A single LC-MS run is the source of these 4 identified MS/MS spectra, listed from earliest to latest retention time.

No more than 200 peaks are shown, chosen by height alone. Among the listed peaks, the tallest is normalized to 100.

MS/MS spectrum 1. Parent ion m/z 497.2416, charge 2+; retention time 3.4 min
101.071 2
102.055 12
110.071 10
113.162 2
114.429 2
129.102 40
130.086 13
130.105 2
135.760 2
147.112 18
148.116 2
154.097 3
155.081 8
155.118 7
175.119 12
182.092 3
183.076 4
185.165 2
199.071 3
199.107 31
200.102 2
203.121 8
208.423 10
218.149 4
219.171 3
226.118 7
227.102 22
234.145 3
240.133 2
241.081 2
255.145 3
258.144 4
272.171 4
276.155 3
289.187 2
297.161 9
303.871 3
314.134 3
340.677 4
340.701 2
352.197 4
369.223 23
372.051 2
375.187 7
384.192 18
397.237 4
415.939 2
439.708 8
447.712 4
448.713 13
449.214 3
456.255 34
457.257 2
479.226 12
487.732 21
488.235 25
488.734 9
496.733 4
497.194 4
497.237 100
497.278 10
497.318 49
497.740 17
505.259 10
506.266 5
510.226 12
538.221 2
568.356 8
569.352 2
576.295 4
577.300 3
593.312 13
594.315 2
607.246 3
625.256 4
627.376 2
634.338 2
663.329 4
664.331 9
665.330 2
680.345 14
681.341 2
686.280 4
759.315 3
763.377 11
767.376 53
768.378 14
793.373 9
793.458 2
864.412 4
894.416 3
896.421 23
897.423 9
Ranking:
1. PESSHSPPR (confidence 99%)
Calculated monoisotopic mass: 992.4676 Da; Intensity explained: 59%; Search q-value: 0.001; Source protein: Ubiquinone biosynthesis protein COQ9, mitochondrial (COQ9, O75208); Protein's organism: Homo sapiens; Order not fixed by the main ion series: none
Peak labels: 175.119 = y1 | 272.171 = y2 | 369.223 = y3 | 456.255 = y4 | 593.312 = y5 | 297.161 = y5(2+) | 680.345 = y6 | 340.677 = y6(2+) | 767.376 = y7 | 384.192 = y7(2+) | 896.421 = y8 | 448.713 = y8(2+) | 227.102 = b2 | 314.134 = b3 | 538.221 = b5 | 625.256 = b6 | 255.145 = y2-NH3 | 352.197 = y3-NH3 | 375.187 = y7-H2O(2+) | 439.708 = y8-H2O(2+) | 607.246 = b6-H2O | 199.107 = a2 | 510.226 = a5 | 488.235 = precursor-H2O(2+) | 497.237 = precursor(2+) | 102.055 = immonium E | 110.071 = immonium H | 449.214 = y8(2+) iso1 | 457.257 = y4 iso1 | 488.734 = precursor-H2O(2+) iso1 | 497.740 = precursor(2+) iso1 | 594.315 = y5 iso1 | 768.378 = y7 iso1 | 897.423 = y8 iso1

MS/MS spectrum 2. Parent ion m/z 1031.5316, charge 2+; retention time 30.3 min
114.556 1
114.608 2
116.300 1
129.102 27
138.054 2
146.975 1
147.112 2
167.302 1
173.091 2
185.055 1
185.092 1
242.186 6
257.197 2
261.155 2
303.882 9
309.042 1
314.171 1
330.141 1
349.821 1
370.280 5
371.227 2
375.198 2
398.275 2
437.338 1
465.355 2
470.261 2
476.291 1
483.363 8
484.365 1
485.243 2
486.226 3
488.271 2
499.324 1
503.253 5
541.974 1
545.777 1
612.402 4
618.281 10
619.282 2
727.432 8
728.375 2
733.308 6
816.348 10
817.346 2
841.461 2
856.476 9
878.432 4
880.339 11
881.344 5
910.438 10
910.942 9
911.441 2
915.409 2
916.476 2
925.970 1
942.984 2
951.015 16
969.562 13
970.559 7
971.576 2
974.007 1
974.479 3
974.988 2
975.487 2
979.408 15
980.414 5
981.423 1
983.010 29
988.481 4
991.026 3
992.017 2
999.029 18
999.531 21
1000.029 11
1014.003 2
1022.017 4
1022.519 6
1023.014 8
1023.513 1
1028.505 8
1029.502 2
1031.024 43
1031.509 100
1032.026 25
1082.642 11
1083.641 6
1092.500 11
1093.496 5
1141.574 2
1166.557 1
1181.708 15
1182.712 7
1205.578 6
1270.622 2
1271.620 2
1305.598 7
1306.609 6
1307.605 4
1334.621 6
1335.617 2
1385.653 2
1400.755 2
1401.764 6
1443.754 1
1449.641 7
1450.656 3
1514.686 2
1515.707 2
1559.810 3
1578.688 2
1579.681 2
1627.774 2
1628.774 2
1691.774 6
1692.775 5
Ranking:
1. IKKLEDEILVM(+15.99)DDQNNK selected as M+1 (confidence 99%)
Calculated monoisotopic mass: 2060.0460 Da; Intensity explained: 62%; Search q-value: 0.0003; Source protein: Myosin-11 (MYH11, P35749); Protein's organism: Homo sapiens; Order not fixed by the main ion series: none
Peak labels: 147.112 = y1 | 261.155 = y2 | 375.198 = y3 | 503.253 = y4 | 618.281 = y5 | 733.308 = y6 | 880.339 = y7 | 979.408 = y8 | 1092.500 = y9 | 1205.578 = y10 | 1334.621 = y11 | 1449.641 = y12 | 1578.688 = y13 | 1691.774 = y14 | 910.438 = y15(2+) | 974.479 = y16(2+) | 242.186 = b2 | 370.280 = b3 | 483.363 = b4 | 612.402 = b5 | 727.432 = b6 | 856.476 = b7 | 969.562 = b8 | 1082.642 = b9 | 1181.708 = b10 | 129.102 = y1-H2O | 485.243 = y4-H2O | 486.226 = y4-NH3 | 816.348 = y7-CH4SO | 915.409 = y8-CH4SO | 1141.574 = y10-CH4SO | 1270.622 = y11-CH4SO | 1385.653 = y12-CH4SO | 1514.686 = y13-CH4SO | 1627.774 = y14-CH4SO | 878.432 = y15-CH4SO(2+) | 465.355 = b4-H2O | 999.029 = precursor-CH4SO(2+) | 1022.017 = precursor-H2O(2+) | 1022.519 = precursor-NH3(2+) | 1031.024 = precursor(2+) | 257.197 = int. KK | 371.227 = int. KLE | 499.324 = int. KKLE | 484.365 = b4 iso1 | 619.282 = y5 iso1 | 817.346 = y7-CH4SO iso1 | 881.344 = y7 iso1 | 910.942 = y15(2+) iso1 | 911.441 = y15(2+) iso2 | 970.559 = b8 iso1 | 974.988 = y16(2+) iso1 | 975.487 = y16(2+) iso2 | 980.414 = y8 iso1 | 981.423 = y8 iso2 | 999.531 = precursor-CH4SO(2+) iso1 | 1000.029 = precursor-CH4SO(2+) iso2 | 1023.014 = precursor-NH3(2+) iso1 | 1023.513 = precursor-NH3(2+) iso2 | 1083.641 = b9 iso1 | 1093.496 = y9 iso1 | 1182.712 = b10 iso1 | 1271.620 = y11-CH4SO iso1 | 1335.617 = y11 iso1 | 1450.656 = y12 iso1 | 1579.681 = y13 iso1 | 1628.774 = y14-CH4SO iso1 | 1692.775 = y14 iso1

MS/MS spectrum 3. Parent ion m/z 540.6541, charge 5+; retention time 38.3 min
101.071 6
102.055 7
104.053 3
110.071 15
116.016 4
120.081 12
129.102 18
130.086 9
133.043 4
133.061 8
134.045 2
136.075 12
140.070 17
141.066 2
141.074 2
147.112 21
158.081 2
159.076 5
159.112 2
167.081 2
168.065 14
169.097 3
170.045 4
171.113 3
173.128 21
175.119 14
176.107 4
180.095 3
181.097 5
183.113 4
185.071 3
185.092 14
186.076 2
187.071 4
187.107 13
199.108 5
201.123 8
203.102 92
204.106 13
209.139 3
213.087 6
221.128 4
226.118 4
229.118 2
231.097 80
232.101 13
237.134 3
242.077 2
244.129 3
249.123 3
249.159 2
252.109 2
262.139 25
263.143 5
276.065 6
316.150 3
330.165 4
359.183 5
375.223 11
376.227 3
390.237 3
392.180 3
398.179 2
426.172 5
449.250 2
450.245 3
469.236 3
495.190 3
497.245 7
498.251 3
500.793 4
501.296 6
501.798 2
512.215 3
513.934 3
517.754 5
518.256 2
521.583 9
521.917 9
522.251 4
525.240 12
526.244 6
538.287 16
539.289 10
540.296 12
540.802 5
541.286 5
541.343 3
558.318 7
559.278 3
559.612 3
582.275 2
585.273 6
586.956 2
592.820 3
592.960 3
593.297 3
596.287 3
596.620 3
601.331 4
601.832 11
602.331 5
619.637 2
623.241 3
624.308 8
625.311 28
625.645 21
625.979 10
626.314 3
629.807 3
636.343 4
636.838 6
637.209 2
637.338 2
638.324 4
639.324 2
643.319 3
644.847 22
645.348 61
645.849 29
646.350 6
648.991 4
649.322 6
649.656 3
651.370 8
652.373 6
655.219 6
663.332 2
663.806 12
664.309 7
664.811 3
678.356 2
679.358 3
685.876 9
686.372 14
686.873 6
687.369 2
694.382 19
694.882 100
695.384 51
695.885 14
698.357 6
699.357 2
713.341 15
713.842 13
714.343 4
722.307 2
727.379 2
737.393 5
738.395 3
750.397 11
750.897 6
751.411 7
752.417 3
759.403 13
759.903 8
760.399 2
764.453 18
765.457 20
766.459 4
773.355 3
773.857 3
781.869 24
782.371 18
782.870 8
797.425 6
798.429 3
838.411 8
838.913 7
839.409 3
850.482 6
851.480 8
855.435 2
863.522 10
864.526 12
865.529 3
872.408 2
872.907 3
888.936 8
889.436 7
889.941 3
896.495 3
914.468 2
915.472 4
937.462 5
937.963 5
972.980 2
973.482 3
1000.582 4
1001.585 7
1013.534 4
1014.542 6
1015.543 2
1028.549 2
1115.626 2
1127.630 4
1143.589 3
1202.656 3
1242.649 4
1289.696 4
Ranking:
1. FTMDC(+57.02)VAPTIHVYEHHENRWR selected as M+1 (confidence 99%)
Calculated monoisotopic mass: 2697.2329 Da; Intensity explained: 22%; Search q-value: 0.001; Source protein: ER membrane protein complex subunit 8 (EMC8, O43402); Protein's organism: Homo sapiens; Order not fixed by the main ion series: F1-T2, M3-D4, H15-W20
Peak labels: 175.119 = y1 | 517.754 = y7(2+) | 582.275 = y8(2+) | 663.806 = y9(2+) | 713.341 = y10(2+) | 781.869 = y11(2+) | 521.583 = y11(3+) | 838.411 = y12(2+) | 559.278 = y12(3+) | 888.936 = y13(2+) | 592.960 = y13(3+) | 937.462 = y14(2+) | 625.311 = y14(3+) | 972.980 = y15(2+) | 648.991 = y15(3+) | 249.123 = b2 | 495.190 = b4 | 655.219 = b5 | 773.355 = y11-NH3(2+) | 637.209 = b5-H2O | 221.128 = a2 | 102.055 = immonium E | 104.053 = immonium M | 110.071 = immonium H | 120.081 = immonium F | 133.043 = immonium C(cam) | 136.075 = immonium Y | 518.256 = y7(2+) iso1 | 521.917 = y11(3+) iso1 | 522.251 = y11(3+) iso2 | 559.612 = y12(3+) iso1 | 593.297 = y13(3+) iso1 | 625.645 = y14(3+) iso1 | 625.979 = y14(3+) iso2 | 626.314 = y14(3+) iso3 | 649.322 = y15(3+) iso1 | 649.656 = y15(3+) iso2 | 664.309 = y9(2+) iso1 | 664.811 = y9(2+) iso2 | 713.842 = y10(2+) iso1 | 714.343 = y10(2+) iso2 | 773.857 = y11-NH3(2+) iso1 | 782.371 = y11(2+) iso1 | 782.870 = y11(2+) iso2 | 838.913 = y12(2+) iso1 | 839.409 = y12(2+) iso2 | 889.436 = y13(2+) iso1 | 889.941 = y13(2+) iso2 | 937.963 = y14(2+) iso1 | 973.482 = y15(2+) iso1

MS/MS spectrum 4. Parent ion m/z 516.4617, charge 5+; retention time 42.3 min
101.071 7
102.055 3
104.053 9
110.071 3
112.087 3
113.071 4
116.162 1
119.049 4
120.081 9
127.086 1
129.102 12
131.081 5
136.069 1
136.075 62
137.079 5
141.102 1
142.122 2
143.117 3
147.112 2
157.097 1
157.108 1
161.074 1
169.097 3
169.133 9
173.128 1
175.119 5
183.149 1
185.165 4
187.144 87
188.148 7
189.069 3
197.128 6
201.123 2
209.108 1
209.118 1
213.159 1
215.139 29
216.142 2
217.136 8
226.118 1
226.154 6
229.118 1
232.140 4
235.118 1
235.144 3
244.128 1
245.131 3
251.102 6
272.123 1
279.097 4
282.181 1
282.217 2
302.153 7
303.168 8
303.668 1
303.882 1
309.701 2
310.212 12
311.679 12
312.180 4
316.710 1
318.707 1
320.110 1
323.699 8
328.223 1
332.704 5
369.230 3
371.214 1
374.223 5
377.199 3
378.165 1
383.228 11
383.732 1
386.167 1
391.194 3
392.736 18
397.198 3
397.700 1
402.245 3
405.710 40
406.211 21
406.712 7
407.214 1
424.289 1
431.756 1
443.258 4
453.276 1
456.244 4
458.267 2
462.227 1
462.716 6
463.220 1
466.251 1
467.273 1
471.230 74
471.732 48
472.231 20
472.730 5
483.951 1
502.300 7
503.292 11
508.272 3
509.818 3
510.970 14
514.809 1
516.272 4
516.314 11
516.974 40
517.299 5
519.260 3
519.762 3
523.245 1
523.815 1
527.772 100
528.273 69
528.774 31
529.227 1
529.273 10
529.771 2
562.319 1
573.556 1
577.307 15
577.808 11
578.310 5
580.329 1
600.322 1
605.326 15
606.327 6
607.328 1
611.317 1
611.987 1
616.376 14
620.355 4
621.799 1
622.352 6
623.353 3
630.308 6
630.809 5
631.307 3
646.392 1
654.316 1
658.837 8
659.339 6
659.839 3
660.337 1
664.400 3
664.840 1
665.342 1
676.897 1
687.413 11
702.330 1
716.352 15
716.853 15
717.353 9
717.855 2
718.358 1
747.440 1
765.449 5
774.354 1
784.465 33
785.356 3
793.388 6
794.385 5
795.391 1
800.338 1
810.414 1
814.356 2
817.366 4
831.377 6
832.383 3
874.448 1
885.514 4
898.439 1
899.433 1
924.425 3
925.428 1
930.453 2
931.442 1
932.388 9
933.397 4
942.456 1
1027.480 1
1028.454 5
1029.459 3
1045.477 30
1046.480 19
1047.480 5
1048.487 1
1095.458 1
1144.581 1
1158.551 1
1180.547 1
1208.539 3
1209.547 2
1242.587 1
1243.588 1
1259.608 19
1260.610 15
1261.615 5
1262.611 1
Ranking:
1. TIIDKSSENGVDYVIMGMPHRGR selected as M+3 (confidence 98%)
Calculated monoisotopic mass: 2574.2683 Da; Intensity explained: 68%; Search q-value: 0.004; Source protein: 2-oxoglutarate dehydrogenase complex component E1 (OGDH, Q02218); Protein's organism: Homo sapiens; Order not fixed by the main ion series: T1-I2, D4-E8, N9-V11, P19-R21
Peak labels: 175.119 = y1 | 232.140 = y2 | 622.352 = y5 | 311.679 = y5(2+) | 377.199 = y6(2+) | 810.414 = y7 | 405.710 = y7(2+) | 471.230 = y8(2+) | 527.772 = y9(2+) | 577.307 = y10(2+) | 658.837 = y11(2+) | 716.352 = y12(2+) | 215.139 = b2 | 328.223 = b3 | 874.448 = b8 | 1144.581 = b11 | 1259.608 = b12 | 630.308 = b12(2+) | 157.108 = y1-H2O | 371.214 = y3-NH3 | 508.272 = y4-NH3 | 605.326 = y5-NH3 | 303.168 = y5-NH3(2+) | 793.388 = y7-NH3 | 397.198 = y7-NH3(2+) | 924.425 = y8-NH3 | 462.716 = y8-NH3(2+) | 519.260 = y9-NH3(2+) | 197.128 = b2-H2O | 310.212 = b3-H2O | 1242.587 = b12-NH3 | 621.799 = b12-NH3(2+) | 187.144 = a2 | 129.102 = int. GV-CO | 157.097 = int. GV | 161.074 = int. MG-CO | 185.165 = int. VI-CO | 189.069 = int. MG | 201.123 = int. ID-CO | 213.159 = int. VI | 217.136 = int. IM-CO | 229.118 = int. ID | 235.118 = int. PH | 244.128 = int. DK | 245.131 = int. IM | 251.102 = int. DY-CO | 272.123 = int. GVD | 279.097 = int. DY | 302.153 = int. IMG | 320.110 = int. MGM | 378.165 = int. VDY | 386.167 = int. NGVD | 102.055 = immonium E | 104.053 = immonium M | 110.071 = immonium H | 112.087 = immonium R-NH3 | 136.075 = immonium Y | 137.079 = immonium Y iso1 | 188.148 = a2 iso1 | 216.142 = b2 iso1 | 303.668 = y5-NH3(2+) iso1 | 312.180 = y5(2+) iso1 | 397.700 = y7-NH3(2+) iso1 | 406.211 = y7(2+) iso1 | 406.712 = y7(2+) iso2 | 407.214 = y7(2+) iso3 | 463.220 = y8-NH3(2+) iso1 | 471.732 = y8(2+) iso1 | 472.231 = y8(2+) iso2 | 472.730 = y8(2+) iso3 | 519.762 = y9-NH3(2+) iso1 | 528.273 = y9(2+) iso1 | 528.774 = y9(2+) iso2 | 529.273 = y9(2+) iso3 | 577.808 = y10(2+) iso1 | 578.310 = y10(2+) iso2 | 606.327 = y5-NH3 iso1 | 607.328 = y5-NH3 iso2 | 623.353 = y5 iso1 | 630.809 = b12(2+) iso1 | 631.307 = b12(2+) iso2 | 659.339 = y11(2+) iso1 | 659.839 = y11(2+) iso2 | 660.337 = y11(2+) iso3 | 716.853 = y12(2+) iso1 | 717.353 = y12(2+) iso2 | 717.855 = y12(2+) iso3 | 794.385 = y7-NH3 iso1 | 795.391 = y7-NH3 iso2 | 925.428 = y8-NH3 iso1 | 1243.588 = b12-NH3 iso1 | 1260.610 = b12 iso1 | 1261.615 = b12 iso2 | 1262.611 = b12 iso3

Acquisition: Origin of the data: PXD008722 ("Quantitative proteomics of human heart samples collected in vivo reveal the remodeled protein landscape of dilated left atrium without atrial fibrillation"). Species sampled: Homo sapiens. Sample conditions: material: right atrium biopsy; clinical group: mitral valve regurgitation; fraction: 2. The proteins were cleaved with trypsin. Measured on Q Exactive (HCD).